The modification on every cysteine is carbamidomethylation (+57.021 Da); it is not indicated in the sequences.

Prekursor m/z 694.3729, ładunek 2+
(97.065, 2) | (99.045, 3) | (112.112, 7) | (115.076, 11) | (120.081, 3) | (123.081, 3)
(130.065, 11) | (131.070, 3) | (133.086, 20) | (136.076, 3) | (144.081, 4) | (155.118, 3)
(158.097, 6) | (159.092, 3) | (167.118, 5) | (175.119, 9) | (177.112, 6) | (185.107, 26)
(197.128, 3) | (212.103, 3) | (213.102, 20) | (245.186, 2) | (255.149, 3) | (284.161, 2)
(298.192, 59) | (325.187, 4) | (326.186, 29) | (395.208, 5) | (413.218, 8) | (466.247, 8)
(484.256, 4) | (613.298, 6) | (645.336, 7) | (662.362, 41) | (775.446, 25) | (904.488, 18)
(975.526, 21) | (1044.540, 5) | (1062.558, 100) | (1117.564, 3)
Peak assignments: y1 (175.119) | y5 (662.362) | y6 (775.446) | y7 (904.488) | y8 (975.526) | y9 (1062.558) | b2 (326.186) | b3 (413.218) | b4 (484.256) | b5 (613.298) | y5-NH3 (645.336) | y9-H2O (1044.540) | b3-H2O (395.208) | b4-H2O (466.247) | a1 (112.112) | a2 (298.192) | internal PN (212.103) | internal IPN (325.187) | immonium Y (136.076) | immonium W (159.092)
Assignment: [Delta:H(2)C(2)]-LWSAEIPNLYR
Reliability: 80%
Lower-ranked matches: something unlisted [20%]

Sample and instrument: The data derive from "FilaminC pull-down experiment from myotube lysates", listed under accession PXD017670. The study covers Homo sapiens and Mus musculus. The digestion used trypsin. Mass spectrometer: Q Exactive. These are deconvoluted peaks, so an ion of higher charge, the precursor included, can appear at its 1+ m/z.